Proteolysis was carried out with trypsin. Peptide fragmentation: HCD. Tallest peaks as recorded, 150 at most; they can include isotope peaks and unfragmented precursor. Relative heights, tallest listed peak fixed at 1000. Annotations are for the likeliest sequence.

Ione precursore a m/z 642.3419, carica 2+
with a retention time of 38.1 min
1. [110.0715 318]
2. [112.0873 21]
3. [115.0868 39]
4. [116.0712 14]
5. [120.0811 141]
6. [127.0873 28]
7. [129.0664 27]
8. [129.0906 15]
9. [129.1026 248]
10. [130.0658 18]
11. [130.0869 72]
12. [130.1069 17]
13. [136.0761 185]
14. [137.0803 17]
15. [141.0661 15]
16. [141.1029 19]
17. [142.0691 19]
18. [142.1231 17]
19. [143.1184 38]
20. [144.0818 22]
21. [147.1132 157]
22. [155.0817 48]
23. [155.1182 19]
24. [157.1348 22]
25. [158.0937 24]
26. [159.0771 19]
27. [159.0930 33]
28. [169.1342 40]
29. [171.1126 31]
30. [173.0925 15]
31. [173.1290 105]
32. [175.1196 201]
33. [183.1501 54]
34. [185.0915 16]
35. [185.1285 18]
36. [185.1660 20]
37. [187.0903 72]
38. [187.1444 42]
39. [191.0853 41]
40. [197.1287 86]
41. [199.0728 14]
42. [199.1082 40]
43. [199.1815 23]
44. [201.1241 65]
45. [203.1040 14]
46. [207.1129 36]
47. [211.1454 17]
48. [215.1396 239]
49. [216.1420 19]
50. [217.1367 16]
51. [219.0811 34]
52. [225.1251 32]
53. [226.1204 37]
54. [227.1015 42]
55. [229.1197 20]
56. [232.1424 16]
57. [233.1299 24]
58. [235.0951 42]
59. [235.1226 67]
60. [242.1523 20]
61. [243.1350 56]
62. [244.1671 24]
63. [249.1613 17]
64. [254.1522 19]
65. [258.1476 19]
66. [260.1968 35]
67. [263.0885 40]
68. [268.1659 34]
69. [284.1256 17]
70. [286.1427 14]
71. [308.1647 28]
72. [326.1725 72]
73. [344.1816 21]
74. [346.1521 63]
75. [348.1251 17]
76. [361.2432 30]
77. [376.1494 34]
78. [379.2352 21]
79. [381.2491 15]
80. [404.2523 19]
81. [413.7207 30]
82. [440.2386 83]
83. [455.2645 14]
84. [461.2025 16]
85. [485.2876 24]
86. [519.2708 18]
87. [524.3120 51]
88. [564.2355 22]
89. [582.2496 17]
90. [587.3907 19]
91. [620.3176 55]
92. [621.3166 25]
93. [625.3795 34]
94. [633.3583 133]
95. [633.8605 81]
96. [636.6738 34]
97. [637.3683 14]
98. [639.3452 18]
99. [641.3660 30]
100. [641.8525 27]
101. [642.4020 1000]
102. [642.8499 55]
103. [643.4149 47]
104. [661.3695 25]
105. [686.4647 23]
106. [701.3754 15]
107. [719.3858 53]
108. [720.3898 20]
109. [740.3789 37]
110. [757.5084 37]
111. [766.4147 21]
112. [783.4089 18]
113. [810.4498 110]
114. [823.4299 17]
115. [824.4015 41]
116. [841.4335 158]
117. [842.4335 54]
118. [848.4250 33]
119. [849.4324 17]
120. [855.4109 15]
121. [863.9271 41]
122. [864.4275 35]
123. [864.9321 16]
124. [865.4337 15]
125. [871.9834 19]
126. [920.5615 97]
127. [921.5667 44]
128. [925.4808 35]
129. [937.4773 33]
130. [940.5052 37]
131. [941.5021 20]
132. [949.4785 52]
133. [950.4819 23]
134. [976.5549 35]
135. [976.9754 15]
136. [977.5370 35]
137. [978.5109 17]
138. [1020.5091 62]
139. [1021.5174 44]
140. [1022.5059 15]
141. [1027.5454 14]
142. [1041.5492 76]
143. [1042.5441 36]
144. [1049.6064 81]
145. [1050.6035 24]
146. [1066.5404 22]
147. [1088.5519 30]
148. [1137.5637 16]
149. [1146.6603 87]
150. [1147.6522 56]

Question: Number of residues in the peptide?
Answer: 11 residues.

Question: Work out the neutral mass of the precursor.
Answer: It comes to 1282.669 Da, via (m/z − 1.00728) × 2.

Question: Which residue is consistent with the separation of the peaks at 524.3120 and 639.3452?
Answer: Delta = 115.0332; match: aspartate (D) (residue mass 115.0269).

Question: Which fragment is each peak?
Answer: 147.1132 -> y1; 260.1968 -> y2; 361.2432 -> y3; 524.3120 -> y4; 639.3452 -> y5; 740.3789 -> y6; 841.4335 -> y7; 940.5052 -> y8; 1041.5492 -> y9; 243.1350 -> b2; 344.1816 -> b3; 1137.5637 -> b10; 129.1026 -> y1-H2O; 130.0869 -> y1-NH3; 823.4299 -> y7-H2O; 824.4015 -> y7-NH3; 225.1251 -> b2-H2O; 326.1725 -> b3-H2O; 215.1396 -> a2; 136.0761 -> imm(Y); 130.1069 -> y1-H2O M+1; 137.0803 -> imm(Y) M+1; 216.1420 -> a2 M+1; 842.4335 -> y7 M+1; 941.5021 -> y8 M+1; 1042.5441 -> y9 M+1

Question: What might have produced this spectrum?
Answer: EITVTTDYTIK
ID confidence: 0.99

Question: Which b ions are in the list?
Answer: b2, b3 and b10.

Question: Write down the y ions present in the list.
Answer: y1, y2, y3, y4, y5, y6, y7, y8 and y9.

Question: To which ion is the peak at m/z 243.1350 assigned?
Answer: m/z 243.1350 corresponds to b2, i.e. the first 2 residues (EI), charge 1+.